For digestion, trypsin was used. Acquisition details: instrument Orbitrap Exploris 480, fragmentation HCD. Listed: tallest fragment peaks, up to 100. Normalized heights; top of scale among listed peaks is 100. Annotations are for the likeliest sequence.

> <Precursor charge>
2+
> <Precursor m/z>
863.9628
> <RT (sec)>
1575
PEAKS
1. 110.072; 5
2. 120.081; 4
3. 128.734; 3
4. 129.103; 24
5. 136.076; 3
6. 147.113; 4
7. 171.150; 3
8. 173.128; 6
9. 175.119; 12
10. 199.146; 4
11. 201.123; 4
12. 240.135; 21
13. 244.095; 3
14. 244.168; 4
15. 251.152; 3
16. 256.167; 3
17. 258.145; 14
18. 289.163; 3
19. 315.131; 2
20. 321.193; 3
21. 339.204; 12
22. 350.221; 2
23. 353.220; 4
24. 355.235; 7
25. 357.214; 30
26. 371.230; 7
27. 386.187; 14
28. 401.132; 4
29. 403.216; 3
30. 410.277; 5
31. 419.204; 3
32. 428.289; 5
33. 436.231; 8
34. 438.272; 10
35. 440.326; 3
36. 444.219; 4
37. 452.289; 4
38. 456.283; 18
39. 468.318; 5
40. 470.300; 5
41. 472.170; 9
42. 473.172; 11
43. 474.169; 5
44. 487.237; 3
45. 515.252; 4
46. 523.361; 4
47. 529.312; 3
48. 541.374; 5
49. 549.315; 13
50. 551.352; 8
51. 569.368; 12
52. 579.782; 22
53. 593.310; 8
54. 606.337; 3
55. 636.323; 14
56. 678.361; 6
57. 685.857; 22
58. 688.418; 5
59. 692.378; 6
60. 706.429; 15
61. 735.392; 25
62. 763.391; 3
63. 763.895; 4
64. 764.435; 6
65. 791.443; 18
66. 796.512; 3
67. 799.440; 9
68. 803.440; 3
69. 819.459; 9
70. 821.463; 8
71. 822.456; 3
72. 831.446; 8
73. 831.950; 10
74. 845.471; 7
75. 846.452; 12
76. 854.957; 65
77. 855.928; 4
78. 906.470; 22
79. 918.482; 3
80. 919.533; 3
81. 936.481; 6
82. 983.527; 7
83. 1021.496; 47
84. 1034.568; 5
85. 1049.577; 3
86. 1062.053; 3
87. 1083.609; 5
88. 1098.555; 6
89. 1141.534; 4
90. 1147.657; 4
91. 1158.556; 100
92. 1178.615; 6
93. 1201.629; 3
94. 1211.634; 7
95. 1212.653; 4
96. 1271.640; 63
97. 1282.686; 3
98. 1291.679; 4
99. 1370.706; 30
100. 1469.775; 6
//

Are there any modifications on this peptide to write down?
No, none to report.

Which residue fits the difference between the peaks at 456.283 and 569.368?
The separation is 113.085, consistent with leucine or isoleucine (L/I) at residue mass 113.084.

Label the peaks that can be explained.
* 175.119 = y1 +R
* 289.163 = y2 +N
* 436.231 = y3 +F
* 549.315 = y4 +I
* 678.361 = y5 +E
* 791.443 = y6 +I
* 906.470 = y7 +D
* 1021.496 = y8 +D
* 1158.556 = y9 +H
* 579.782 = y9++
* 1271.640 = y10 +L
* 636.323 = y10++
* 1370.706 = y11 +V
* 685.857 = y11++
* 1469.775 = y12 +V
* 735.392 = y12++
* 799.440 = y13++ +K
* 258.145 = b2 +EK
* 357.214 = b3 +V
* 456.283 = b4 +V
* 569.368 = b5 +L
* 706.429 = b6 +H
* 936.481 = b8 +DD
* 1178.615 = b10 +IE
* 419.204 = y3-NH3
* 1141.534 = y9-NH3
* 240.135 = b2-H2O
* 339.204 = b3-H2O
* 438.272 = b4-H2O
* 551.352 = b5-H2O
* 688.418 = b6-H2O
* 803.440 = b7-H2O
* 428.289 = a4
* 541.374 = a5
* 854.957 = precursor-H2O++
* 171.150 = internal VV-CO
* 199.146 = internal VV
* 251.152 = internal LH
* 350.221 = internal VLH
* 440.326 = internal KVVL
* 110.072 = immonium H
* 120.081 = immonium F

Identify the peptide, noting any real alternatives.
EKVVLHDDIEIFNR - almost certain, 99%

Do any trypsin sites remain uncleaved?
Missed cleavage count: 1; located after K2.

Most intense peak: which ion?
The m/z 1158.556 peak is y9, meaning the last 9 residues (HDDIEIFNR), charge 1+.

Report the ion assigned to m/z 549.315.
The peak at m/z 549.315 comes from y4, that is, the last 4 residues (IFNR), charge 1+.